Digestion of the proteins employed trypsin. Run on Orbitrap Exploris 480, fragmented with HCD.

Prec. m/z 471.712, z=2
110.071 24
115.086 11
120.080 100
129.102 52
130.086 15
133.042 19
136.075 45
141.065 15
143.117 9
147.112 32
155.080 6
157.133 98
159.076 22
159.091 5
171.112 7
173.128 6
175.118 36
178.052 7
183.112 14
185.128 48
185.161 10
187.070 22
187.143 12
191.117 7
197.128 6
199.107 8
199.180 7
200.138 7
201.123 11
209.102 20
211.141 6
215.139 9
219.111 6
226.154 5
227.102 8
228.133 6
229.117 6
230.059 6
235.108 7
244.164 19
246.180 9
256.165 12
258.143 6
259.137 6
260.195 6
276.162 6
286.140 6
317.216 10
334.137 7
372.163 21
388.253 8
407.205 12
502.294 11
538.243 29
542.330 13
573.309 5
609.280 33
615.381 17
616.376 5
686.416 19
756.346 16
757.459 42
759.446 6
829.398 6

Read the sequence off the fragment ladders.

From precursor m/z 471.712 and charge 2+, the neutral mass comes to 941.409 Da.

y series, reading in from the C-terminus, initial value water plus a proton (19.018):
y1 175.118: +156.100 = R
y2 276.162: +101.044 = T
y3 407.205: +131.043 = M
y4 538.243: +131.038 = M
y5 609.280: +71.037 = A
y6 756.346: +147.066 = F
From the last y ion to the whole peptide (MH+): 186.07 = a gap that could be W, or A + D, or E + G

Reading from the N-terminal end, the b series starts at a proton (1.007):
b? 187.070: +186.063 = a gap that could be W, or A + D, or E + G
b? 334.137: +147.067 = F

Result: [gap 186.063]FAMMTR, incomplete where a mass is shown.

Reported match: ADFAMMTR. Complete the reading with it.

AD weighs 186.064, for the gap of 186.063.
Its calculated mass is 941.410 Da, and the precursor gives 941.409.

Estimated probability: 0.99
Peak annotations: imm. F 120.080; a2 159.076; y1 175.118; b2 187.070; y2-NH3 259.137; y2 276.162; b3 334.137; y3 407.205; y4 538.243; y5 609.280; y6 756.346